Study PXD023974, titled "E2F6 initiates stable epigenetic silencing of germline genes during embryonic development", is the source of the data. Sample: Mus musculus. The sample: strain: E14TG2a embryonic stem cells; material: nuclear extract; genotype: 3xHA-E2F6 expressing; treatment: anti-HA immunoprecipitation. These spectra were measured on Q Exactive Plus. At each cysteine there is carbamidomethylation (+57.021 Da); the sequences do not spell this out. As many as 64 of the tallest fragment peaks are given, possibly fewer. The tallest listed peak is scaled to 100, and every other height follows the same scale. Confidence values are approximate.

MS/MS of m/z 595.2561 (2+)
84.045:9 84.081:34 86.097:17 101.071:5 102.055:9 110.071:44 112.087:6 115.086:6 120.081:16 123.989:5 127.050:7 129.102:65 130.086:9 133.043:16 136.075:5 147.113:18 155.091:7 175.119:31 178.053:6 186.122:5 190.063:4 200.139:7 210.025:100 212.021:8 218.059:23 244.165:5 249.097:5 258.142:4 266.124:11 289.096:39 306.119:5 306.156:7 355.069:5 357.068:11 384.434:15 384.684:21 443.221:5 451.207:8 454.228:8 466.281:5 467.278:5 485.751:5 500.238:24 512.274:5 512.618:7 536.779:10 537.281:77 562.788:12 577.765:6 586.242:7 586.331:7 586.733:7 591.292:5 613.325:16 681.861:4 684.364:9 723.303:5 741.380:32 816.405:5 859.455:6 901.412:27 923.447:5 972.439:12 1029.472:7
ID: CGACGAIGHMR (confidence 0.99)
Modified residues: only the fixed ones
Elemental formula: C45H76N18O14S3
Protein match: Transcription initiation factor TFIID subunit 1 (Taf1, Q80UV9)
Location: 1285-1295
Peak annotations: 175.119 = y1, 306.156 = y2, 443.221 = y3, 500.238 = y4, 613.325 = y5, 684.364 = y6, 741.380 = y7, 901.412 = y8, 451.207 = y8^2+, 972.439 = y9, 1029.472 = y10, 218.059 = b2, 289.096 = b3, 133.043 = a1, 190.063 = a2, 586.242 = p-H2O^2+, 586.733 = p-NH3^2+, 86.097 = imm(L/I), 110.071 = imm(H), 112.087 = imm(R-NH3)